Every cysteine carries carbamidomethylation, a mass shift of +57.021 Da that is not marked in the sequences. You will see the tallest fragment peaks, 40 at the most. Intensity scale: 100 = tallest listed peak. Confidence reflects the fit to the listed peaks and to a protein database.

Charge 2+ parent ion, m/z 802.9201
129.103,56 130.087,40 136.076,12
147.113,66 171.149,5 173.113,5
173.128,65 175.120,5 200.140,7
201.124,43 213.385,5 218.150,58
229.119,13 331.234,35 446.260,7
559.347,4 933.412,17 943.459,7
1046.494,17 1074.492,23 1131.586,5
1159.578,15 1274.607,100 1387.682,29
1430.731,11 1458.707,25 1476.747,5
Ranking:
  TVMSGRGDELLDLAK (99%)
Modifications: none
Calculated monoisotopic mass: 1603.8240 Da
Protein match: Pyruvate dehydrogenase [ubiquinone] (poxB, A0A4Y4B5I4)
Residues the ladder does not order: T1-V2, M3-E9
Fragment matches:
* 147.11 = y1
* 218.15 = y2
* 331.23 = y3
* 446.26 = y4
* 559.35 = y5
* 201.12 = b2
* 933.41 = b9
* 1046.49 = b10
* 1159.58 = b11
* 1274.61 = b12
* 1387.68 = b13
* 129.10 = y1-H2O
* 130.09 = y1-NH3
* 200.14 = y2-H2O
* 173.13 = a2
* 1131.59 = a11
* 229.12 = int(LD)

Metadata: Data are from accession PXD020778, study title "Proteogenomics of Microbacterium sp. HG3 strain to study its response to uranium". Taxonomy: Microbacterium sp. Experimental condition: strain: HG3. Peptides were produced with trypsin as the protease. The instrument used was Q Exactive HF.